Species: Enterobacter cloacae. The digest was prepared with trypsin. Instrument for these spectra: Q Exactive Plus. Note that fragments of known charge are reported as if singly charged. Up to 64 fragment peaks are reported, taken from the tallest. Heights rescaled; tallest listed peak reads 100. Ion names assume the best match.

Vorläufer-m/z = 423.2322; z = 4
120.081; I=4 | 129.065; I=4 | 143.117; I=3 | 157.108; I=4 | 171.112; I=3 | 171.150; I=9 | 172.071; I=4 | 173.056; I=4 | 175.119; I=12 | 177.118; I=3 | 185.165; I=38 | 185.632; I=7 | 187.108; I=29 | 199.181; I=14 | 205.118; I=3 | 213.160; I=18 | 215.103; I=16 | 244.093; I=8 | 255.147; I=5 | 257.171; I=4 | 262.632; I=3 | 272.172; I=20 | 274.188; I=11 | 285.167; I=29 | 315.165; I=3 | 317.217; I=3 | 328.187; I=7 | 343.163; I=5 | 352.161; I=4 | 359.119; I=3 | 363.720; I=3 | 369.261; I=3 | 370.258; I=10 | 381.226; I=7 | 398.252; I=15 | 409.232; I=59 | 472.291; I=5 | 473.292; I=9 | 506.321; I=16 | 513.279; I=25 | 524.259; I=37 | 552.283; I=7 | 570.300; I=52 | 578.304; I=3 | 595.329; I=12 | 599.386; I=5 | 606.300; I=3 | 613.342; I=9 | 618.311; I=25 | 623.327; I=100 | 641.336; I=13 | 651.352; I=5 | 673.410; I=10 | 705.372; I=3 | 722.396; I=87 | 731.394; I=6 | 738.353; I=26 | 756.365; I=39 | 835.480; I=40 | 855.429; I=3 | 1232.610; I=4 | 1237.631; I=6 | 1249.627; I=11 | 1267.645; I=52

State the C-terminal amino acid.
R (arginine).

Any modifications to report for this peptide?
No.

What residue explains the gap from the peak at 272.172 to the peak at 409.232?
Difference 137.060, in line with histidine (H) (residue mass 137.059).

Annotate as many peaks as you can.
y1+ +R 175.119 | y2+ +P 272.172 | y3+ +H 409.232 | y3++ 205.118 | y4+ +D 524.259 | y4++ 262.632 | y5+ +V 623.327 | y6+ +V 722.396 | y7+ +I 835.480 | b2+ +RQ 285.167 | b3+ +I 398.252 | b4+ +D 513.279 | b5+ +G 570.300 | b6+ +A 641.336 | b7+ +D 756.365 | b8+ +V 855.429 | y1-H2O+ 157.108 | y2-NH3+ 255.147 | y5-NH3+ 606.300 | y6-NH3+ 705.372 | b3-NH3+ 381.226 | b7-H2O+ 738.353 | a2+ 257.171 | a3+ 370.258 | a6+ 613.342 | GA internal 129.065 | DG internal 173.056 | VI-CO internal 185.165 | DV-CO internal 187.108 | VI internal 213.160 | DV internal 215.103 | DGA internal 244.093 | DVI internal 328.187 | GADV internal 343.163 | VDH internal 352.161 | DGAD internal 359.119

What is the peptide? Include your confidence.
{"RQIDGADVIVVDHPR": 0.99}

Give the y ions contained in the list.
y1, y2, y3, y4, y5, y6 and y7.

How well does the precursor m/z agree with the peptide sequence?
Calculated m/z: 423.2312; error: +2.3 ppm.

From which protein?
Putative glucose-6-phosphate 1-epimerase (N7383_00645, A0AAW6RZF5), residues 21 to 35; the same sequence is also encoded elsewhere (other genes: 7).